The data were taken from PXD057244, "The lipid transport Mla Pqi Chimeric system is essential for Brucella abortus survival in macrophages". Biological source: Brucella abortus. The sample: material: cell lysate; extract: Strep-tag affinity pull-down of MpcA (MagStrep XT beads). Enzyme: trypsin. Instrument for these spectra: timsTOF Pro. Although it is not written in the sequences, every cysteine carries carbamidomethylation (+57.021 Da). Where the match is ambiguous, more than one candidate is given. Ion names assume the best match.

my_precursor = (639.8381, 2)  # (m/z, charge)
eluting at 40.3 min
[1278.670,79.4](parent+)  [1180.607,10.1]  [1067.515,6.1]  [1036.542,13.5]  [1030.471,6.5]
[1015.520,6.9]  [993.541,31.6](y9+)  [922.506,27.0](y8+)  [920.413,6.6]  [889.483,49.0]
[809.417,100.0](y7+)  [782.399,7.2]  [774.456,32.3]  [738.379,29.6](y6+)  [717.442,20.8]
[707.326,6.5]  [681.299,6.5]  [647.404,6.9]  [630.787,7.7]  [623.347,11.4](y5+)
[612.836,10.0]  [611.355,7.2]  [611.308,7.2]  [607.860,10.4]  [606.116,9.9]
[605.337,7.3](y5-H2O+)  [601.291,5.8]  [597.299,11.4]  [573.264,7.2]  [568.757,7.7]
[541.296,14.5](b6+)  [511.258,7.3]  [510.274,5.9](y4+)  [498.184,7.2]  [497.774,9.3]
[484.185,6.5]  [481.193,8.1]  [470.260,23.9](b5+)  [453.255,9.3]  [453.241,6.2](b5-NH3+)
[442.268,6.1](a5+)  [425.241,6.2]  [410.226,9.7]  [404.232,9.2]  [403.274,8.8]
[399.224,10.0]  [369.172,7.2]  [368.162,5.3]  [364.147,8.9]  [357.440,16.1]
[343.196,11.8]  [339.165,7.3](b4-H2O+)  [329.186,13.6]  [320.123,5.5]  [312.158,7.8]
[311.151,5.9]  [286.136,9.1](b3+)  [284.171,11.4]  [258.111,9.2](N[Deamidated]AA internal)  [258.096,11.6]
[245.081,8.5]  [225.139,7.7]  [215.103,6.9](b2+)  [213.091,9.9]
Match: VN[Deamidated]AALADLTFSR
Confidence: very high
Modifications: deamidation on N2; Intensity explained: 44%; Bond coverage: 7 of 11; Source protein: Large ribosomal subunit protein uL22 (rplV, Q57CR3); Species: Brucella abortus; Measured neutral mass: 1277.662 Da; Residues whose order the peaks leave open: V1-N2, T9-R12